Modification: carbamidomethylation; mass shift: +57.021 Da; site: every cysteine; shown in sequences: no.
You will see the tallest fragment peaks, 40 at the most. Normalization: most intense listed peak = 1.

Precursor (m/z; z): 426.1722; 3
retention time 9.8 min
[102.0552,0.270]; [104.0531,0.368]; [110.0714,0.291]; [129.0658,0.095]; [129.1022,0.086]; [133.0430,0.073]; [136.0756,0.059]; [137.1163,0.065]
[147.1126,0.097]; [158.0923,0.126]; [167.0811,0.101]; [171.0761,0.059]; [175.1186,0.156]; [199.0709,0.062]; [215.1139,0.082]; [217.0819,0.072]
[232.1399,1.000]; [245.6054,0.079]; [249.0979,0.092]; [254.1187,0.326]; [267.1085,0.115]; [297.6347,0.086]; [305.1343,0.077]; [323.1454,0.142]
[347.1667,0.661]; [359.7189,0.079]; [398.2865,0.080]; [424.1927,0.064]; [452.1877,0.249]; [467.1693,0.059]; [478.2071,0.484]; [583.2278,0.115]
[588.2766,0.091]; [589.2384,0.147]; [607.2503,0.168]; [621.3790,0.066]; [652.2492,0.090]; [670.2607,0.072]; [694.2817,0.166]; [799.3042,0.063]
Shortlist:
1. GQHEMSEMDGR (99%)
Modified residues: none
Chemical formula: C48H77N17O20S2
Theoretical neutral mass: 1275.4972 Da
Precursor error: -1.9 ppm
Intensity explained: 77%
Source protein: Desmoglein-2 (DSG2, Q14126)
Location: 707-717
Measured neutral mass: 1275.495 Da
Assignments: 102.0552 is E immonium, 104.0531 is M immonium, 110.0714 is H immonium, 158.0923 is a2, 175.1186 is y1, 199.0709 is internal-SE-H2O, 215.1139 is y2-NH3, 217.0819 is internal-SE, 232.1399 is y2, 249.0979 is internal-HE-H2O, 267.1085 is internal-HE, 305.1343 is b3-H2O, 323.1454 is b3, 347.1667 is y3, 424.1927 is a4, 452.1877 is b4, 478.2071 is y4, 583.2278 is b5, 589.2384 is y5-H2O, 607.2503 is y5, 652.2492 is b6-H2O, 670.2607 is b6, 694.2817 is y6, 799.3042 is b7

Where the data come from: Source species: Homo sapiens. Experimental condition: strain: HEK293; material: cells; extract: total proteome; method: SILAC labelling; fraction: 05. The digest was prepared with trypsin. The spectra were recorded with HCD fragmentation.